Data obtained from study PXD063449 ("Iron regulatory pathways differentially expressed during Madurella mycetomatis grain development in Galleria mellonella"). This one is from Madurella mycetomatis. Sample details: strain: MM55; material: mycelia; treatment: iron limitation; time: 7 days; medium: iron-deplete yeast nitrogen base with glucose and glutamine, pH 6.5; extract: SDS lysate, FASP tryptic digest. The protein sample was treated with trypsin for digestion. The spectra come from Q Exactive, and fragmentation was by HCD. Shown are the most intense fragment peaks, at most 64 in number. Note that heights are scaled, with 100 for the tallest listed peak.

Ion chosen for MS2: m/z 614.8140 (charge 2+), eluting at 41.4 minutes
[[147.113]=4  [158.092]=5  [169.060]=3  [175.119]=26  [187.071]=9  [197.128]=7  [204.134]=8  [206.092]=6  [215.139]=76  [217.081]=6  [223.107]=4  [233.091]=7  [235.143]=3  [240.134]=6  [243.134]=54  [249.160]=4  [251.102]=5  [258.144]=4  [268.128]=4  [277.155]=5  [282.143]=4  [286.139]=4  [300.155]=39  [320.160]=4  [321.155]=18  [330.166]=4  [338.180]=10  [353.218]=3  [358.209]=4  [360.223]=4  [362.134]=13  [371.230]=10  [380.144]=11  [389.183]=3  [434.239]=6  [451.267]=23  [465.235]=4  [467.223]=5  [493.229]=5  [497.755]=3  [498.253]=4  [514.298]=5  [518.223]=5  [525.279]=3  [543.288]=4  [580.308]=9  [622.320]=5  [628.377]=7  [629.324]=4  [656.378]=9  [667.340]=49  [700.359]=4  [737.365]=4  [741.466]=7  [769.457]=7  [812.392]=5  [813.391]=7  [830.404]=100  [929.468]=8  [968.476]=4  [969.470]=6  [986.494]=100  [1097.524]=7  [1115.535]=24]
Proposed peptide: LEGVYSEIYR
Estimated confidence: 0.99
Alternatives: none
Matched intensity: 82% | Bonds covered: 9 of 9 | Protein match: Sterol 24-C-methyltransferase (MMYC01_206857, A0A175VZF3) | Taxon: Madurella mycetomatis | Neutral mass: 1227.613 Da
Ions assigned:
175.119 y1
338.180 y2
451.267 y3
580.308 y4
667.340 y5
830.404 y6
929.468 y7
465.235 y7²⁺
986.494 y8
1115.535 y9
243.134 b2
300.155 b3
158.092 y1-NH3
321.155 y2-NH3
434.239 y3-NH3
812.392 y6-H2O
968.476 y8-H2O
969.470 y8-NH3
1097.524 y9-H2O
282.143 b3-H2O
215.139 a2
169.060 internal-EG-H2O
187.071 internal-EG
217.081 internal-SE
223.107 internal-YS-CO
233.091 internal-YS-H2O
249.160 internal-IY-CO
251.102 internal-YS
268.128 internal-EGV-H2O
277.155 internal-IY
286.139 internal-EGV
320.160 internal-GVY
330.166 internal-SEI
362.134 internal-YSE-H2O
380.144 internal-YSE
493.229 internal-YSEI